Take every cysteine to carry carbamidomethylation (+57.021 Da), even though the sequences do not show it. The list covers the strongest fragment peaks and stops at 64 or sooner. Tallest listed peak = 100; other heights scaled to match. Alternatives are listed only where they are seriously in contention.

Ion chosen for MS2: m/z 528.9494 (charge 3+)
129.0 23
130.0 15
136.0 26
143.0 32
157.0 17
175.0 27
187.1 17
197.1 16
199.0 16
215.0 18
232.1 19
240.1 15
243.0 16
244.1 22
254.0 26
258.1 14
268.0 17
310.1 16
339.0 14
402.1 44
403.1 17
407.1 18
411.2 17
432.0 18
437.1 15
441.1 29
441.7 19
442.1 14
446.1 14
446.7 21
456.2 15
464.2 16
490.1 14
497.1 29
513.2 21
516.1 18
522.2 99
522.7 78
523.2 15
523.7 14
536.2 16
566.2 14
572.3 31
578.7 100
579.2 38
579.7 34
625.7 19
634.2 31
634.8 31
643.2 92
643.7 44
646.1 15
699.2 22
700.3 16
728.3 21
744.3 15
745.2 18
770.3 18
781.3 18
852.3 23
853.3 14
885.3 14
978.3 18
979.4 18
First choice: EGIEIGREEGIGIGR (99%)
Formula: C66H113N21O24 | Calculated monoisotopic mass: 1583.8267 Da | Explained intensity: 34% | Bond coverage: 9 of 14 | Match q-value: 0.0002
Peak identities: y1 175.0, y2 232.1, y4 402.1, y6 572.3, y10(2+) 522.2, y11(2+) 578.7, y12(2+) 643.2, y14(2+) 728.3, b2 187.1, y1-H2O 157.0, y5-H2O 497.1, b4-H2O 411.2, y2-NH3 or b4(2+) 215.0, y4 M+1 403.1

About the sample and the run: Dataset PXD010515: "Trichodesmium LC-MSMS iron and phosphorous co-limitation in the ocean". Biological source: Trichodesmium erythraeum IMS101. Sample details: strain: IMS101. Proteins were proteolysed with trypsin. Analysis was carried out on Orbitrap Fusion. Low-resolution MS/MS; allow 0.5 m/z on fragment masses.